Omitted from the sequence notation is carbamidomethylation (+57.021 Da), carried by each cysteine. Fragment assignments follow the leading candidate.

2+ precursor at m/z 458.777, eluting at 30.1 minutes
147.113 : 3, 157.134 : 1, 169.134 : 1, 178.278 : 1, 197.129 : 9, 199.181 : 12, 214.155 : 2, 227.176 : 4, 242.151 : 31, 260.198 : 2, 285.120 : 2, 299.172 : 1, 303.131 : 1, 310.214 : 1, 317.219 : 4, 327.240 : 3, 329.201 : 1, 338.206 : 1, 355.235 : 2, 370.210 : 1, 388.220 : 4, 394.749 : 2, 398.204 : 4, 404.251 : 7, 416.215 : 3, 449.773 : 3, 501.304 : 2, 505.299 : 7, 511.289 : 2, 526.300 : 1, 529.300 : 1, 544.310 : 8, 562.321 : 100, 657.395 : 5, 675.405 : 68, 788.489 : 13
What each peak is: 147.113 (y1+ +K); 260.198 (y2+ +L); 317.219 (y3+ +G); 404.251 (y4+ +S); 505.299 (y5+ +T); 562.321 (y6+ +G); 675.405 (y7+ +L); 338.206 (y7++); 788.489 (y8+ +L); 394.749 (y8++); 242.151 (b3+ +GAL); 355.235 (b4+ +L); 544.310 (y6-H2O+); 657.395 (y7-H2O+); 329.201 (y7-H2O++); 214.155 (a3+); 327.240 (a4+); 449.773 (p-H2O++); 199.181 (LL-CO internal); 227.176 (LL internal); 303.131 (GTSG internal)
Top hit: GALLGTSGLK
Confidence: 0.99
Modifications: none | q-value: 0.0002 | Protein match: Death-associated protein kinase 3 (DAPK3, O43293) | Position in protein: 401-410 | Taxon: Homo sapiens

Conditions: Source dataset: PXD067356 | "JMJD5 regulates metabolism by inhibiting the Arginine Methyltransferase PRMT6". The study covers Homo sapiens and Mus musculus. Recorded for this sample: genotype: JMJD5 wild type. enzyme=trypsin. The fragmentation method was HCD, and the measurements were made on Orbitrap Fusion Lumos.